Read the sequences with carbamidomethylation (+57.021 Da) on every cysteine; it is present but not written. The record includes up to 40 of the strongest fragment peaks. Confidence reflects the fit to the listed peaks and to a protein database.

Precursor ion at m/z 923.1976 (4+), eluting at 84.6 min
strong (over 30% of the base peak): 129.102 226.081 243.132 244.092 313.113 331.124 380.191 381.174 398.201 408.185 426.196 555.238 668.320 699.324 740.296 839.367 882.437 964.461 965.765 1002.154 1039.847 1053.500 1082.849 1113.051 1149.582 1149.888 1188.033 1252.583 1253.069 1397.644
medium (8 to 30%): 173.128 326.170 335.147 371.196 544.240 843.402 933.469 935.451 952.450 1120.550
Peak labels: 335.147: y2, 740.296: y5, 839.367: y6, 952.450: y7, 1053.500: y8, 843.402: y13²⁺, 1188.033: y19²⁺, 935.451: y23³⁺, 964.461: y24³⁺, 1002.154: y25³⁺, 1039.847: y26³⁺, 1082.849: y27³⁺, 1120.550: y28³⁺, 1149.582: y29³⁺, 244.092: b2, 331.124: b3, 226.081: b2-H2O, 313.113: b3-H2O, 426.196: b4-H2O, 555.238: b5-H2O, 668.320: b6-H2O, 243.132: int(IE)
Best match: ENSIEILSSTIKPYNAEDNENFKTIVEFECR - fairly high
PTMs: only the fixed ones; Precursor error: +1.3 ppm; Backbone bonds with an ion: 14 of 30; Protein match: CXXC motif containing zinc binding protein (CZIB, Q9NWV4); Position in protein: 73-103; Organism: Homo sapiens; Precursor neutral mass: 3688.761 Da

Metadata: Sample from Homo sapiens. Recorded for this sample: extract: whole proteome; method: triplex SILAC (light/medium/heavy), basic reversed-phase fractionation, Q Exactive; silac mix: light lenalidomide 1 uM, medium lenalidomide 10 uM, heavy DMSO; fraction: 12. Cleaved with trypsin. Fragmentation was carried out by HCD.